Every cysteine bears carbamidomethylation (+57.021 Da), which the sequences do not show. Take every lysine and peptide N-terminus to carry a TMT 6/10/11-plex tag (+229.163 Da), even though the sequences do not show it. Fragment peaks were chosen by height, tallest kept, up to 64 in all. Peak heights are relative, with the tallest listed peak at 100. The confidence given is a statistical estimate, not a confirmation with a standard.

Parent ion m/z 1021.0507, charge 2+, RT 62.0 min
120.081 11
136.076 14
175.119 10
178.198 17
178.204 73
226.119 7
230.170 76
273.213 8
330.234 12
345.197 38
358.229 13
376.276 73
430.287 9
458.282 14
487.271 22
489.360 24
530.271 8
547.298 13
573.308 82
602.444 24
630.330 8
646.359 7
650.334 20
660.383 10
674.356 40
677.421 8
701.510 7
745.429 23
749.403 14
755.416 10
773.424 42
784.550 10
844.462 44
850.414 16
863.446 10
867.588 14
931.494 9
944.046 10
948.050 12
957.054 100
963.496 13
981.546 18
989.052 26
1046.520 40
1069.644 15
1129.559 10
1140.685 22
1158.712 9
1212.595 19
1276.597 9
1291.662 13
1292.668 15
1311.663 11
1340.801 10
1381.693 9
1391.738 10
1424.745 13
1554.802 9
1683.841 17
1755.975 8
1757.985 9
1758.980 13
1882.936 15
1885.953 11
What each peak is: 230.170 cleaved tag; 345.197 b1; 376.276 y1; 430.287 a2; 458.282 b2; 489.360 y2; 547.298 y7-NH3(2+); 573.308 b3; 602.444 y3; 646.359 a4; 674.356 b4; 701.510 y4; 745.429 a5; 755.416 b5-H2O; 773.424 b5; 784.550 y5-CH4SO; 844.462 b6; 931.494 b7; 989.052 precursor-CH4SO(2+); 1046.520 b8; 1129.559 b9-CH4SO; 1276.597 b10-CH4SO
Call: DLDTVASDM(+15.99)M(+15.99)VLLK
Match probability: 99%
Lower-ranked matches: n/a
Theoretical neutral mass: 2040.0889 Da; Error: -1.0 ppm; Bonds covered: 12 of 13; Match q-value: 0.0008; Stretches of unproven order: none

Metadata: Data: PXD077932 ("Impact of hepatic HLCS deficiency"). Organism: Mus musculus. Sample details: run type: fraction series; material: liver; genotype: Hlcs floxed; time: 24 h fasted; tmt mix: eGFP-injected control and iCre-injected Hlcs liver knockout; fraction: 13. Proteins were cut into peptides with trypsin. Fragmentation: HCD; instrument: Orbitrap Fusion Lumos.